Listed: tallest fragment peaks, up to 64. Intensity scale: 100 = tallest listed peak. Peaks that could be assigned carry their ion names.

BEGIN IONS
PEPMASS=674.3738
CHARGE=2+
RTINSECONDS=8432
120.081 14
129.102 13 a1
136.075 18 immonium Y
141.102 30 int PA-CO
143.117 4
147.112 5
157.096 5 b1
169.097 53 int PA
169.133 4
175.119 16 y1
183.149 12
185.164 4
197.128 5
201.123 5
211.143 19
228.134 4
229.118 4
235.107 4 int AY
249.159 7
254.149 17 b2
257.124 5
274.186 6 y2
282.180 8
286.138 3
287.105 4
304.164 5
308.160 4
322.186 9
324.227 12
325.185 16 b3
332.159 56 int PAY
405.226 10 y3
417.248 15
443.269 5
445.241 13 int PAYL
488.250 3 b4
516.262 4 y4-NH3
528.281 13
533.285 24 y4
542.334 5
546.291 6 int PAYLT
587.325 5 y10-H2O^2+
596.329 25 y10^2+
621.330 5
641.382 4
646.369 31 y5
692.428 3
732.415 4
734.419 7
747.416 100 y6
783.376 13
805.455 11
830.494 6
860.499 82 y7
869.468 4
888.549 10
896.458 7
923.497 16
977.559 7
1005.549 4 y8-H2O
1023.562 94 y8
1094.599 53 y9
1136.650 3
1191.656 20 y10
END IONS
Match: [+43.0058]-LPAYLTIQMVR 0.99
Mods: carbamylation on the N-terminus
Mass error: -3.7 ppm
Matched intensity: 72%
Protein match: Ubiquitin carboxyl-terminal hydrolase 14 (USP14, P54578)
Protein's organism: Homo sapiens
Neutral mass: 1346.733 Da
Order not fixed by the main ion series: none

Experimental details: Taxon: Homo sapiens. Protease used: trypsin. Fragmentation was carried out by HCD.